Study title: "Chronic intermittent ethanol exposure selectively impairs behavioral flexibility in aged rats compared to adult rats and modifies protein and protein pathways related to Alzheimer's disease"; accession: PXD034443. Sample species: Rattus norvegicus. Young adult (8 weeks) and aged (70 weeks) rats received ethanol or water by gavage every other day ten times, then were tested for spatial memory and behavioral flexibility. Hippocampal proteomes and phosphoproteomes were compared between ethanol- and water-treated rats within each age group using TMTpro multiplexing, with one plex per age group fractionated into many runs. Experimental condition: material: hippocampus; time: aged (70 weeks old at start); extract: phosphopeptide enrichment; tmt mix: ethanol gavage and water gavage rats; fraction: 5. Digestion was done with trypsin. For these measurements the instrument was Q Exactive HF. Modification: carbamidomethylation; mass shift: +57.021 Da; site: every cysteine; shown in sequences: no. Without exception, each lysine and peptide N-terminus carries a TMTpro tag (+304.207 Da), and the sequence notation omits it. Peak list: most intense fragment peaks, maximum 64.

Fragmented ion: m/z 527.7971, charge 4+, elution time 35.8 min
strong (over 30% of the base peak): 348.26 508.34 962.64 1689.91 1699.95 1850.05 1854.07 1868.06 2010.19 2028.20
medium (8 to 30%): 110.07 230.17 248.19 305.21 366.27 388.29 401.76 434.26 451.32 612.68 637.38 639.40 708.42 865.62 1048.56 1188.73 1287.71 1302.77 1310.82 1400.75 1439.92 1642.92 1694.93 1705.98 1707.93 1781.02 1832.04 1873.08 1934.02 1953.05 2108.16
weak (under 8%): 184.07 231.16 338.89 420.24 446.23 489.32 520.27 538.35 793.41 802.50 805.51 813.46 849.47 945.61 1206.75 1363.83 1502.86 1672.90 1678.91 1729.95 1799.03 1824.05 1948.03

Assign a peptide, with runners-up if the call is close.
RKS[Phospho]PENAEGK (99%)

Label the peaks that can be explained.
mz,ion
231.16,b1(2+)
305.21,cleaved tag
451.32,y1
508.34,y2
637.38,y3
708.42,y4
865.62,a2
962.64,b3-H3PO4
1048.56,y7
1188.73,b5-H3PO4
1302.77,b6-H3PO4
1400.75,b6
1502.86,b8-H3PO4
2108.16,parent